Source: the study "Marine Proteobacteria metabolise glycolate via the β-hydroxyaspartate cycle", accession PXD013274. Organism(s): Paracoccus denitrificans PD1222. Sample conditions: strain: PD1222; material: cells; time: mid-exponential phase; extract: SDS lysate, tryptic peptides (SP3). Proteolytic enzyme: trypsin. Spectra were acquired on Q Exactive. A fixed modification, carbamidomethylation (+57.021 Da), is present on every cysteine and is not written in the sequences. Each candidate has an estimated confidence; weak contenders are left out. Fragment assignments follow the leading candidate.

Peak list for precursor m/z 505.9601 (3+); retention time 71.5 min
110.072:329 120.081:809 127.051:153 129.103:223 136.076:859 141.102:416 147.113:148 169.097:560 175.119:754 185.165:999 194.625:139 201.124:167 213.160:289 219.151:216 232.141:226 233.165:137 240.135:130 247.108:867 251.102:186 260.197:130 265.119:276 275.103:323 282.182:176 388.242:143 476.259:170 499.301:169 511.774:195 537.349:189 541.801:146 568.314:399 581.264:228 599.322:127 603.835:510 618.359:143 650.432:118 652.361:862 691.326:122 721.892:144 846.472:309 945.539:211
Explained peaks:
175.119 y1
388.242 y3
194.625 y3++
476.259 y8++
511.774 y9++
568.314 y10++
603.835 y11++
652.361 y12++
213.160 b2
185.165 a2
141.102 int. PA-CO
169.097 int. PA
282.182 int. PAL
136.076 Imm-Y
Shortlist:
1) IVPALATLAYDGRR: firm, 99%
Modified residues: none
Molecular formula: C68H114N20O19
Calculated monoisotopic mass: 1514.8569 Da
Precursor error: +1.0 ppm
Matched intensity: 51%
Backbone bonds with an ion: 7 of 13
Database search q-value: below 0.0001
Protein's organism: Paracoccus denitrificans